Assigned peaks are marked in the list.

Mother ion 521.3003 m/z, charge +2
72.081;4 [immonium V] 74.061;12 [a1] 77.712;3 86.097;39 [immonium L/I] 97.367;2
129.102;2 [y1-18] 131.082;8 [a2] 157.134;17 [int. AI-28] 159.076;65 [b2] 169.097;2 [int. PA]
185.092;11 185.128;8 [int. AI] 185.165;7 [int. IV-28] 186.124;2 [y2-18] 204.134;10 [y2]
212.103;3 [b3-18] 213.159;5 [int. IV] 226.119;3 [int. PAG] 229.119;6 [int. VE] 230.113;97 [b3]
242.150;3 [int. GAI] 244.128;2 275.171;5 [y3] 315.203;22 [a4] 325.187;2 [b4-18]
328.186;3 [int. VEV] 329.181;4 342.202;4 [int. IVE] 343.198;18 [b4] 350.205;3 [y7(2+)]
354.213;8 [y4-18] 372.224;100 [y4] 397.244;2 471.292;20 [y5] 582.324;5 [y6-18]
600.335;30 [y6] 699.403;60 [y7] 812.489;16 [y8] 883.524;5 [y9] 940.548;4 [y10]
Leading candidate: TGAIVEVPAGK
Assignment confidence: 0.99
Modified residues: none
Error: -0.5 ppm
Matched intensity: 96%
Bond coverage: 9 of 10
Source protein: ATP synthase subunit alpha (atpA, A1B8N8)
Protein positions: 91-101
Taxon: Paracoccus denitrificans
Order taken from the database: G10-K11

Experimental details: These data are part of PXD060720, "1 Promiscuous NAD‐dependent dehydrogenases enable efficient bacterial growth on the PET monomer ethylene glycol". Material from Paracoccus denitrificans SD1 was analysed. Sample conditions: material: cells. enzyme=trypsin. Acquired on Orbitrap Exploris 480 with HCD.